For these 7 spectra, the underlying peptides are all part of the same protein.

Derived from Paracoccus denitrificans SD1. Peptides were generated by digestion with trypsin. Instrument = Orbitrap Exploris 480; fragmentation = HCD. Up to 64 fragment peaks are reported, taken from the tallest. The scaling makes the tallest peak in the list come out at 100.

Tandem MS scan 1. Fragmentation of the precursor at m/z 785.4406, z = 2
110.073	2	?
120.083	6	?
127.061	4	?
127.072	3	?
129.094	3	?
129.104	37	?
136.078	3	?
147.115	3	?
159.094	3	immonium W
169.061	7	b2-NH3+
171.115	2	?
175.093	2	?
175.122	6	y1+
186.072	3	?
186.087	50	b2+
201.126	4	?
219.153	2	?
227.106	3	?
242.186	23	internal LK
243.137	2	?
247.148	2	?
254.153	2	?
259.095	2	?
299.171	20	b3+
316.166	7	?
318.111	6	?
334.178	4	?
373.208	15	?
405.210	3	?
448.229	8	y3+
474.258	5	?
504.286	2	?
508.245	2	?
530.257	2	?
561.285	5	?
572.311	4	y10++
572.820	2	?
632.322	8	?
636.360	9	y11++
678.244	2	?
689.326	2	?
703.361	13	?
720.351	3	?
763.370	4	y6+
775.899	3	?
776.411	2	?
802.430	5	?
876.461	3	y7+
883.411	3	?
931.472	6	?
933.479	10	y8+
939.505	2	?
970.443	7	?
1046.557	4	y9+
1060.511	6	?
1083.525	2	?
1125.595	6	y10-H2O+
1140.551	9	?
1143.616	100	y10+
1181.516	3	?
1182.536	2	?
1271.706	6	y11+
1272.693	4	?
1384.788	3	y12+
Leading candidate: GQLKPLGLSIDWSR
Reliability: 99%
Other contenders: none
Apparently also in the isolation window: VSFVASTEGGMDIEEVAASTPEK, charge 3, m/z 785.37; its peaks: b3+ 334.178, y3+ 373.208, y4+ 474.258, y5+ 561.285, y6+ 632.322, y7+ 703.361, y8+ 802.430, y9+ 931.472, y10+ 1060.511, b12+ 1181.516

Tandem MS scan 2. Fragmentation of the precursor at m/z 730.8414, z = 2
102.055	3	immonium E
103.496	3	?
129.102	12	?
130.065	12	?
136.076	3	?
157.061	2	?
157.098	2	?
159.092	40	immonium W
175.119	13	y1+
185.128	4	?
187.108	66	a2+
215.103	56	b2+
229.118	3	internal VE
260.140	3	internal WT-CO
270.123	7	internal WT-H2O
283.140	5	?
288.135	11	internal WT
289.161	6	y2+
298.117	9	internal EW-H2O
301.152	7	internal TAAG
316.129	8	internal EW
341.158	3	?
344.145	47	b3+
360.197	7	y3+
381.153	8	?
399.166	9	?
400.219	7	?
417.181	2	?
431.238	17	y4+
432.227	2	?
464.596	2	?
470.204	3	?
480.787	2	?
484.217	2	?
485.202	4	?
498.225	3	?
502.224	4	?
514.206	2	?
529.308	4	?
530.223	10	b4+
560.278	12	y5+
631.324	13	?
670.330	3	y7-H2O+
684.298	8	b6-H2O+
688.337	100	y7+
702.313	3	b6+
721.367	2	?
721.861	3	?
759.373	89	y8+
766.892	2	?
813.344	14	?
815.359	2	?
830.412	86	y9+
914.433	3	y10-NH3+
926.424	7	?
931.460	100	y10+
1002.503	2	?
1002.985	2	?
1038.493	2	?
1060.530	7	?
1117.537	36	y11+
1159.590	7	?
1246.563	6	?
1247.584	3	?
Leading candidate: DVEWTAAGAEAANR
Reliability: 99%
Other contenders: none

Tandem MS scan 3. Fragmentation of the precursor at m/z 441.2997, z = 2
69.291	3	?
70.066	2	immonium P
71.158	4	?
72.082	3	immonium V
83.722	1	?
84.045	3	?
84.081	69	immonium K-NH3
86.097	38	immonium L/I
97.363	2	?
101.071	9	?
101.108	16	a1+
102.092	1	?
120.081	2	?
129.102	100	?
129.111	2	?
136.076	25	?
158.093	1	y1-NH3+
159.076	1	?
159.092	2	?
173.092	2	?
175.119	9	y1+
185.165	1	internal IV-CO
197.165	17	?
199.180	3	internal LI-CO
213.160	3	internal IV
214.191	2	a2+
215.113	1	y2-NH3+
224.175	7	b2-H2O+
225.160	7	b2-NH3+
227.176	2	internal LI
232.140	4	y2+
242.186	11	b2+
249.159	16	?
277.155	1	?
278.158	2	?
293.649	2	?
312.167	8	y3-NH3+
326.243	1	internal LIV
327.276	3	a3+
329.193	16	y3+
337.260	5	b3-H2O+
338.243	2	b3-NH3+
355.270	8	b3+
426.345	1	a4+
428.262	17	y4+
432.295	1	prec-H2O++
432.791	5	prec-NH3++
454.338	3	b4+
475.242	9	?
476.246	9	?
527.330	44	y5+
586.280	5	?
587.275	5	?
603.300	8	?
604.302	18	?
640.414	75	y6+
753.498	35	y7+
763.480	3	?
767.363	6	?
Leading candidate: KLIVVPGR
Reliability: 99%
Other contenders: none

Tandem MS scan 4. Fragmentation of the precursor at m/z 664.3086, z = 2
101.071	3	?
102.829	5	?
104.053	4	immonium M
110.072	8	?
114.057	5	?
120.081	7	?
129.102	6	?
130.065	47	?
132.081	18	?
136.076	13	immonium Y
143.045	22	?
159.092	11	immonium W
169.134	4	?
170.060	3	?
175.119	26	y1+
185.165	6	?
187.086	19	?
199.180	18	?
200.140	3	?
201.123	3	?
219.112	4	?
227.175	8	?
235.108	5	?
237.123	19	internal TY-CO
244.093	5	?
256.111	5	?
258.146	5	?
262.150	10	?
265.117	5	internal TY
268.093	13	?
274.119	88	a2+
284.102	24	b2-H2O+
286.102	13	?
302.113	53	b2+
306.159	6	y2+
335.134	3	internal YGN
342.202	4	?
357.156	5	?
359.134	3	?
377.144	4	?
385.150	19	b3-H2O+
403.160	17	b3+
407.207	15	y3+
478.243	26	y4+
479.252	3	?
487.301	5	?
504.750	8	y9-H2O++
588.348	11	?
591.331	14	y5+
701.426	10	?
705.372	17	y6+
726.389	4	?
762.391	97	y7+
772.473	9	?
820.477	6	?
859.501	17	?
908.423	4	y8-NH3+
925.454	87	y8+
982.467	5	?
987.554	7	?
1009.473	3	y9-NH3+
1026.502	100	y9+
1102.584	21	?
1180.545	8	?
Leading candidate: DWTYGNIATMR
Reliability: 99%
Other contenders: none
Apparently also in the isolation window: LLDQSALTALQR, charge 2, m/z 664.88; its peaks: b2+ 227.175, b3+ 342.202, y4+ 487.301, y5+ 588.348, y6+ 701.426, y8+ 859.501, y9+ 987.554, y10+ 1102.584

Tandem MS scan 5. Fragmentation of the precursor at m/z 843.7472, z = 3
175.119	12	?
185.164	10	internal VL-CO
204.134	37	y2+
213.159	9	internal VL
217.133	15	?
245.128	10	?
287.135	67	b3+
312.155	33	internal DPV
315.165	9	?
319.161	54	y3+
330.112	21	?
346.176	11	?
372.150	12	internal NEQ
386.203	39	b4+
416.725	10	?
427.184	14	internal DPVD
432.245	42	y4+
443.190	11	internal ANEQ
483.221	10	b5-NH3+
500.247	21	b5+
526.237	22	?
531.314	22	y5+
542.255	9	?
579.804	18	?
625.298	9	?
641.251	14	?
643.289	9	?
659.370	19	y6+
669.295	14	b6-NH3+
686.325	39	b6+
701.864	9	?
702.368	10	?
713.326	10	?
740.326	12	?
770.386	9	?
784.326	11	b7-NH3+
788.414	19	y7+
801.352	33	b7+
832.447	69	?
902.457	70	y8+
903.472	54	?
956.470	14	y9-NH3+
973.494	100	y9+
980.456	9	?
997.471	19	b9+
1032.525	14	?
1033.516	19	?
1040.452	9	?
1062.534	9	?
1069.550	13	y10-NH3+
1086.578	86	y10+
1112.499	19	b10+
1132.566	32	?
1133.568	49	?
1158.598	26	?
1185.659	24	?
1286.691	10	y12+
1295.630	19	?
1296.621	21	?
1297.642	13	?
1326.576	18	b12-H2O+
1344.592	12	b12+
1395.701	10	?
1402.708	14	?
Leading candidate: SAQVNWDPVDMTVLANEQVIDGK
Reliability: 99%
Other contenders: none
Apparently also in the isolation window: DFIIRDGDTVYVTEAPFVQWR, charge 3, m/z 843.09; its peaks: y1+ 175.119, y6+ 832.447, y8+ 1032.525, b10+ 1132.566, y9+ 1133.568, b11+ 1295.630, y11+ 1395.701

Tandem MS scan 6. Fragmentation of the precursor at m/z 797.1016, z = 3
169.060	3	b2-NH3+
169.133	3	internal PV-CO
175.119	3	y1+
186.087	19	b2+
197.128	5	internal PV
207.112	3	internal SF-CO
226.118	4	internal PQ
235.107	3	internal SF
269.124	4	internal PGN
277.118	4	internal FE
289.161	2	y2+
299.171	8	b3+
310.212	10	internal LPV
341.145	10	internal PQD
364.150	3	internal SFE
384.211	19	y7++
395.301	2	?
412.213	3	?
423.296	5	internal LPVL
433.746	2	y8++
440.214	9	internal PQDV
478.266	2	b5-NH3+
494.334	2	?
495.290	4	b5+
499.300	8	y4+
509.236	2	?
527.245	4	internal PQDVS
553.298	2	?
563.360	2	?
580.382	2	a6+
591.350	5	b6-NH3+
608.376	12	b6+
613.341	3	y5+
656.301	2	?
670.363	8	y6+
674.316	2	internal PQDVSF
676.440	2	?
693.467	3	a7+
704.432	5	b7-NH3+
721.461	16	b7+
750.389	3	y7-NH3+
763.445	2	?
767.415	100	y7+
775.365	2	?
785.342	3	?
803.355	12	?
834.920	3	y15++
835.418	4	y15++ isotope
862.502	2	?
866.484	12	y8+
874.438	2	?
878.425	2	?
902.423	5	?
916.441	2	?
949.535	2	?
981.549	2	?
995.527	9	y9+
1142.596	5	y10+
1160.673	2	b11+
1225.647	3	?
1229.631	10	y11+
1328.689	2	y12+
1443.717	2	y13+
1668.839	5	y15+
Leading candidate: ANLPVLLPQDVSFEVPGNPLNR
Reliability: 99%
Other contenders: none

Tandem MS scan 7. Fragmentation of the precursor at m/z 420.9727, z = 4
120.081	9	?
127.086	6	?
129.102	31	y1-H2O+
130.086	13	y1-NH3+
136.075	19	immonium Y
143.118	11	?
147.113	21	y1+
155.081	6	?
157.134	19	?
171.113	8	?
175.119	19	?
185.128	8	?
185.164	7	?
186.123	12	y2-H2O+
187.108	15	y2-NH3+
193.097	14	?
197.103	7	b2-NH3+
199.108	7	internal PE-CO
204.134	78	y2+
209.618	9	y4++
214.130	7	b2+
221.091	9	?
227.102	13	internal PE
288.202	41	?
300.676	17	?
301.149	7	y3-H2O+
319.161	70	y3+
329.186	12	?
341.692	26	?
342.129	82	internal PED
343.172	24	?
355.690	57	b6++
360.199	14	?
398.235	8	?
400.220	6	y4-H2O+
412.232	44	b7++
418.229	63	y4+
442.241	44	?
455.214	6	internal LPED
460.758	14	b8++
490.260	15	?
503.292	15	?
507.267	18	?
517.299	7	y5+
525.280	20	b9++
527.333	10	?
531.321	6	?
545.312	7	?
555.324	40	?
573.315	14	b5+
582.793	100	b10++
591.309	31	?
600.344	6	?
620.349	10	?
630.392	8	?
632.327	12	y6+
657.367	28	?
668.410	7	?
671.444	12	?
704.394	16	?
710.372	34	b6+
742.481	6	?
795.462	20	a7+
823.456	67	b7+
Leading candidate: GRPVYHLPEDVVDGK
Reliability: 99%
Other contenders: none

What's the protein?
Leucine--tRNA ligase (leuS, A1B5Q5).

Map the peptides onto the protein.
DWTYGNIATMR (96-106), GQLKPLGLSIDWSR (107-120), SAQVNWDPVDMTVLANEQVIDGK (150-172), ANLPVLLPQDVSFEVPGNPLNR (457-478), GRPVYHLPEDVVDGK (593-607), DVEWTAAGAEAANR (657-670), KLIVVPGR (831-838).

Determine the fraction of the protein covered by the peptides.
107 of 844 amino acid residues (13%).